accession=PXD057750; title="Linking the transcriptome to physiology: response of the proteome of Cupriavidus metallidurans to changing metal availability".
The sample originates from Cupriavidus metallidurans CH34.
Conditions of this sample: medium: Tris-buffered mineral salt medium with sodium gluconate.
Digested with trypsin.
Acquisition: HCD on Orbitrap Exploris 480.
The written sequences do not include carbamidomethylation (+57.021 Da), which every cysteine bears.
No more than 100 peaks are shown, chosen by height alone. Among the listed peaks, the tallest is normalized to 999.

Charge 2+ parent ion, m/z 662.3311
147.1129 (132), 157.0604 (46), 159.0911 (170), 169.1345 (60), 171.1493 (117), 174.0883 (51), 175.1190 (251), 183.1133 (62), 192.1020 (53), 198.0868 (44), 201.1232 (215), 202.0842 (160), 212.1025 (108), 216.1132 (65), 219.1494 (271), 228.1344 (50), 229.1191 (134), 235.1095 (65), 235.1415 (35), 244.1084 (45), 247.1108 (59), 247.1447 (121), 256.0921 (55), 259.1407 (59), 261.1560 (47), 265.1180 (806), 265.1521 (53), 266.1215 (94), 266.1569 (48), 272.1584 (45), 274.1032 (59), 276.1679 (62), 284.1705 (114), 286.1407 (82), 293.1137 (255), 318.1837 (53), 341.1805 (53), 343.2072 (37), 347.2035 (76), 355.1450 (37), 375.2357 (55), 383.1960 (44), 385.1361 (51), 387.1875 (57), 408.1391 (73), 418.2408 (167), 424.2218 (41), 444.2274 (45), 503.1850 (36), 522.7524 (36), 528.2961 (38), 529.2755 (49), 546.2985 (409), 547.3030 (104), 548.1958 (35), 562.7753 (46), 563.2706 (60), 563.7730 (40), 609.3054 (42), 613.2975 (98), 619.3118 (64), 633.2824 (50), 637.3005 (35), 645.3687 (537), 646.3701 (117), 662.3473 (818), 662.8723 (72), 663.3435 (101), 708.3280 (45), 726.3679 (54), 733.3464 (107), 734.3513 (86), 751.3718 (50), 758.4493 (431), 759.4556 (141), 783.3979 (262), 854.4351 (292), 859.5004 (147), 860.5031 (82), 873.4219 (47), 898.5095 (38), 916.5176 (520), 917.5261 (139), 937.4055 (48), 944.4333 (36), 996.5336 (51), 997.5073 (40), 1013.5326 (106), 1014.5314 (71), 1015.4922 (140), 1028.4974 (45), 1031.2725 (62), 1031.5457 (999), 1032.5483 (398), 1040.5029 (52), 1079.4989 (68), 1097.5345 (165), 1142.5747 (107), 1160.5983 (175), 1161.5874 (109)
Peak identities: y1 at 175.1190, y2 at 276.1679, y3 at 347.2035, y4 at 418.2408, y5 at 546.2985, y6 at 645.3687, y7 at 758.4493, y8 at 859.5004, y9 at 916.5176, y10 at 1031.5457, y11 at 1160.5983, b2 at 293.1137, b3 at 408.1391, y2-NH3 at 259.1407, y5-H2O at 528.2961, y5-NH3 at 529.2755, y9-H2O at 898.5095, y10-H2O at 1013.5326, y11-H2O at 1142.5747, b5-H2O at 548.1958, a2 at 265.1180, int VQ at 228.1344, int N(+0.98)GT-H2O at 256.0921, int GTL at 272.1584, int N(+0.98)GT at 274.1032, int N(+0.98)GTL at 387.1875, a2 M+1 at 266.1215, y5 M+1 at 547.3030, y6 M+1 at 646.3701, y7 M+1 at 759.4556, y8 M+1 at 860.5031, y9 M+1 at 917.5261, y10-H2O M+1 at 1014.5314, y10 M+1 at 1032.5483
Leading candidate: YEN(+0.98)GTLVQAATR
How sure: 99%
Not ruled out: n/a
Modifications: deamidation on N3 | Error: +0.8 ppm | Intensity explained: 53% | Bond coverage: 11 of 11 | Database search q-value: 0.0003 | From protein: DNA ligase (ligA, Q1LNG5) | Species: Cupriavidus metallidurans | Observed mass: 1322.648 Da | Order not fixed by the main ion series: none